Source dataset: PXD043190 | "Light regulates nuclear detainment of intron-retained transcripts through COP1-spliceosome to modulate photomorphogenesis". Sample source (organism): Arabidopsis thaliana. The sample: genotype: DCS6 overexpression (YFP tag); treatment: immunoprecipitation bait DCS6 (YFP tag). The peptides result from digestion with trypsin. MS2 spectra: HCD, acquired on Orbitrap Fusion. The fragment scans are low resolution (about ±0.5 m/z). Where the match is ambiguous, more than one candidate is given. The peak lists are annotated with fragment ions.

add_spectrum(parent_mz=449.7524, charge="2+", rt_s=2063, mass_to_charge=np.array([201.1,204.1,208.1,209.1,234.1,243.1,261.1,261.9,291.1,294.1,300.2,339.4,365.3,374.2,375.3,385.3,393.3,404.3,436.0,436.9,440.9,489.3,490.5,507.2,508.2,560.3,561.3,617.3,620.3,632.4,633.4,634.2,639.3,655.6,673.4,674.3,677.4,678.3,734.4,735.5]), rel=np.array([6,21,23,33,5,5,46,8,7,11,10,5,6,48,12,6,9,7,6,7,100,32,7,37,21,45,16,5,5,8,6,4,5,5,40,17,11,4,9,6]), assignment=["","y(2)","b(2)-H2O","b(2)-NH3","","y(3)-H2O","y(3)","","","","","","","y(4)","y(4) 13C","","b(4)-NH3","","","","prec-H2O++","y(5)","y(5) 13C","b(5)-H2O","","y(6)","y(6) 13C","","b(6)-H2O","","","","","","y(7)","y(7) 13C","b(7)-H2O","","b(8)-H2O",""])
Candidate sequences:
1. QPLADIGGK [99%]
Modified residues: none
Theoretical neutral mass: 897.4920 Da
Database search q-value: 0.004
Specificity: one end was not made by the enzyme
Order not fixed by the main ion series: Q1-P2, G8-K9